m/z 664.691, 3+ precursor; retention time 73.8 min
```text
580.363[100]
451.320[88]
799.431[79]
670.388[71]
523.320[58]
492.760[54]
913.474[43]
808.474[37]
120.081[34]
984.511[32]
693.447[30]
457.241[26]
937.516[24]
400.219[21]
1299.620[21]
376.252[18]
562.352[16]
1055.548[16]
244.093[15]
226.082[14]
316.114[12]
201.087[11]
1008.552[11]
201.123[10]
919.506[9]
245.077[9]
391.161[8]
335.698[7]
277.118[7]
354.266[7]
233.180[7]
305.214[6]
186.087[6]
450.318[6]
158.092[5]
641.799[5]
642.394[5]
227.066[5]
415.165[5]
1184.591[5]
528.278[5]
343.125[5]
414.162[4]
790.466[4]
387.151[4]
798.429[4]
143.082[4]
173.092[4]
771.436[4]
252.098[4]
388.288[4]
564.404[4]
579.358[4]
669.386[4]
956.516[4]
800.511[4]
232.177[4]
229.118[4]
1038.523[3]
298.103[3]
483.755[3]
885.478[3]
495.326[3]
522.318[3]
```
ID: (+304.21)-AFFENAAEDLEK(+304.21) 99%
PTMs: a TMTpro tag on the N-terminus and a TMTpro tag on K12 | Monoisotopic mass: 1991.0497 Da | Intensity explained: 82% | Bonds covered: 11 of 11 | From protein: Ryanodine receptor 3 (Ryr3, A2AGL3) | Position in protein: 2953-2964 | Precursor neutral mass: 1991.051 Da
Peak identities:
```text
580.363[100] y(2)
451.320[88] y(1)
799.431[79] b(4)
670.388[71] b(3)
523.320[58] b(2)
492.760[54] unassigned
913.474[43] b(5)
808.474[37] y(4)
120.081[34] F immonium
984.511[32] b(6)
693.447[30] y(3)
457.241[26] unassigned
937.516[24] y(5)
400.219[21] unassigned
1299.620[21] b(9)
376.252[18] b(1)
562.352[16] y(2)-18
1055.548[16] b(7)
244.093[15] int(EN)
226.082[14] int(EN-18)
316.114[12] int(AED)
201.087[11] int(AE)
1008.552[11] y(6)
201.123[10] int(DL-28)
919.506[9] y(5)-18
245.077[9] int(ED)
391.161[8] int(FEN)
335.698[7] unassigned
277.118[7] int(FE)
354.266[7] unassigned
233.180[7] unassigned
305.214[6] tag ion
186.087[6] int(NA)
450.318[6] unassigned
158.092[5] int(NA-28)
641.799[5] unassigned
642.394[5] a(3)
227.066[5] int(ED-18)
415.165[5] unassigned
1184.591[5] b(8)
528.278[5] unassigned
343.125[5] unassigned
414.162[4] unassigned
790.466[4] y(4)-18
387.151[4] int(AAED)
798.429[4] unassigned
143.082[4] int(AA)
173.092[4] int(AE-28)
771.436[4] a(4)
252.098[4] unassigned
388.288[4] unassigned
564.404[4] unassigned
579.358[4] unassigned
669.386[4] unassigned
956.516[4] a(6)
800.511[4] unassigned
232.177[4] unassigned
229.118[4] int(DL)
1038.523[3] b(7)-17
298.103[3] int(AED-18)
483.755[3] unassigned
885.478[3] a(5)
495.326[3] a(2)
522.318[3] unassigned
```

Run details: Derived from Mus musculus. The sample: extract: streptavidin-enriched biotinylated proteins; fraction: fraction 5. Cleavage enzyme: trypsin. Precursor fragmentation: HCD.